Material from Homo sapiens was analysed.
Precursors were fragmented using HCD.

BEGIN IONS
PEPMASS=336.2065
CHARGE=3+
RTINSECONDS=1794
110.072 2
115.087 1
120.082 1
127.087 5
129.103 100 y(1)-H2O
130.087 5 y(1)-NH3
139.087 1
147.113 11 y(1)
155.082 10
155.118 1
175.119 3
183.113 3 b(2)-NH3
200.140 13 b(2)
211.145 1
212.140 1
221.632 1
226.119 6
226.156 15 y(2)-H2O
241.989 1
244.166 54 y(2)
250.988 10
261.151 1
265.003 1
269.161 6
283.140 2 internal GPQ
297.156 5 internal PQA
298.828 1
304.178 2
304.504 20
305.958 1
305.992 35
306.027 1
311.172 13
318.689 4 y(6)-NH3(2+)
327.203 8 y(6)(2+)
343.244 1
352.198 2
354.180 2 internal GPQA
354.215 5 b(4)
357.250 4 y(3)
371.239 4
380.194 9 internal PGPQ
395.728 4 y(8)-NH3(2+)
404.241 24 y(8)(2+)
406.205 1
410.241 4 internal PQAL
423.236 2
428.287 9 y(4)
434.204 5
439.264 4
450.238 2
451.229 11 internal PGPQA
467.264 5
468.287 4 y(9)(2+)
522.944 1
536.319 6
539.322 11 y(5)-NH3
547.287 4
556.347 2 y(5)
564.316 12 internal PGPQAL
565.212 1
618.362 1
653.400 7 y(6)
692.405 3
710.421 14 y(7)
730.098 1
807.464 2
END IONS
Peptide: AKPGPQALPK - 0.99
Modified residues: none
Formula: C46H79N13O12
Error: +0.6 ppm
Bond coverage: 9 of 9
Taxon: Homo sapiens
Precursor neutral mass: 1005.598 Da